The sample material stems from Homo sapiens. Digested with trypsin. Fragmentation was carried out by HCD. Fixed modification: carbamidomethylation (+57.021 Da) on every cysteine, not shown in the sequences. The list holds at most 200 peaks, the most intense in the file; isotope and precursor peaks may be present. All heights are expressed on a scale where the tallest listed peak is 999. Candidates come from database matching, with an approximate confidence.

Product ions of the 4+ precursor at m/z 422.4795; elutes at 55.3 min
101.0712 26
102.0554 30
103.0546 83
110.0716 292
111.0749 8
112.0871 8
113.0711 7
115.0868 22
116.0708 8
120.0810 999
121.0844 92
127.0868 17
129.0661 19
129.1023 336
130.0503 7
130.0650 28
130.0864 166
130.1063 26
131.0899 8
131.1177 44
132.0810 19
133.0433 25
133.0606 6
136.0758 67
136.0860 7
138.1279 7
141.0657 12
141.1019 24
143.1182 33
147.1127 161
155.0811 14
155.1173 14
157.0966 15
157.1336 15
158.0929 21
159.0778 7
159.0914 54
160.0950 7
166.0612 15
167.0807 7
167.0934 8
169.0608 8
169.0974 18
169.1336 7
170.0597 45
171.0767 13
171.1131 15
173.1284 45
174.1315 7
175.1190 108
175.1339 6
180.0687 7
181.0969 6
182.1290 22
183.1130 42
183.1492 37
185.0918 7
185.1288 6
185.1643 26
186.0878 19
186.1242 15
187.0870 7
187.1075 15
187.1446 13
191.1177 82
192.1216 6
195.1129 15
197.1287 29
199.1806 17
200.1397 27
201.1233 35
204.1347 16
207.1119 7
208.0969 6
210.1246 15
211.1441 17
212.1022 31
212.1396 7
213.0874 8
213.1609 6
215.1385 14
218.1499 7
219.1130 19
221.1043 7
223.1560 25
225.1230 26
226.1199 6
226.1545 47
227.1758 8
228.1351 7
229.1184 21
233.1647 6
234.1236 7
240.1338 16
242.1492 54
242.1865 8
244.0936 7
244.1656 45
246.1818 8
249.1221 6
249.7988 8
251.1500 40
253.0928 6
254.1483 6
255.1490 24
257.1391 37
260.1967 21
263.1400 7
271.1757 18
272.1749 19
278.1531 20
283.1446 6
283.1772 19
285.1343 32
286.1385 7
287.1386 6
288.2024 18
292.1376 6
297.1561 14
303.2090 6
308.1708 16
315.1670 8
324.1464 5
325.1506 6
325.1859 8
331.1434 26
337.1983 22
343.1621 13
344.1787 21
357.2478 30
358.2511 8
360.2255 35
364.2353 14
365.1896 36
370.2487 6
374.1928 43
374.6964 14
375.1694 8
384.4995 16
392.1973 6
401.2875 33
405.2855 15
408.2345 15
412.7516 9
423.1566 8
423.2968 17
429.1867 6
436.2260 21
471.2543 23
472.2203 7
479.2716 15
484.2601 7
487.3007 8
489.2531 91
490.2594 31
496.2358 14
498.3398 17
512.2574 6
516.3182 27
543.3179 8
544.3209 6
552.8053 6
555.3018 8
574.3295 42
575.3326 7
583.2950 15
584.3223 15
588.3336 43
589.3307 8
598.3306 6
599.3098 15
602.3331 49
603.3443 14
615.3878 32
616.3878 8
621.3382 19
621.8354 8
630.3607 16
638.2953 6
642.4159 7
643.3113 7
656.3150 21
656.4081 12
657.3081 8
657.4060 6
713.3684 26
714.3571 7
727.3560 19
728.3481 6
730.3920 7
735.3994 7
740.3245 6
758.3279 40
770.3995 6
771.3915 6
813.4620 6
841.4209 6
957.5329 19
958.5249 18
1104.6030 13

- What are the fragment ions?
  120.0810 imm. F, 129.1023 y(1)-H2O, 110.0716 imm. H, 130.0864 y(1)-NH3, 147.1127 y(1), 121.0844 imm. F iso1, 191.1177 a(2), 226.1545 int. PK, 588.3336 y(6), 251.1500 int. LH, 257.1391 int. HF-CO, 360.2255 y(4), 201.1233 int. VE-CO, 143.1182 int. GL-CO, 285.1343 int. HF, 102.0554 imm. E, 101.0712 int. AG-CO, 223.1560 int. LH-CO, 471.2543 y(14)+++, 229.1184 int. VE, 219.1130 b(2), 129.0661 int. AG, 957.5329 y(10), 621.3382 y(12)++, 186.0878 int. AGG, 283.1772 int. GPK, 127.0868 int. GP-CO, 308.1708 int. GLH, 583.2950 b(6), 171.1131 int. GL, 479.2716 y(10)++, 157.0966 int. GV, 155.0811 int. GP, 1104.6030 y(11), 343.1621 int. VEGG, 621.8354 y(12)++ iso1, 555.3018 a(6), 246.1818 y(2), 111.0749 imm. H iso1, 131.0899 y(1)-NH3 iso1, 244.0936 int. EGG, 286.1385 int. VEG, 228.1351 int. GGL, 552.8053 y(11)++, 429.1867 int. HFSG, 192.1216 a(2) iso1, 283.1446 b(6)-H2O++

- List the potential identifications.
  FAGGLHFSGPKVEGGVK
Estimated confidence: very strong
Alternative assignments: nothing close

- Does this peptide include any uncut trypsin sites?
  Yes: after K11 (1 in all).

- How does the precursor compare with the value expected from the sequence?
  Taking 422.4795 as the calculated m/z, the error equals 0.0 ppm.

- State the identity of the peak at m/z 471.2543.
  That's y(14)+++ at m/z 471.2543, in other words the last 14 residues (GLHFSGPKVEGGVK), charge 3+.

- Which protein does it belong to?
  Neuroblast differentiation-associated protein AHNAK (AHNAK, Q09666), residues 5613 to 5629.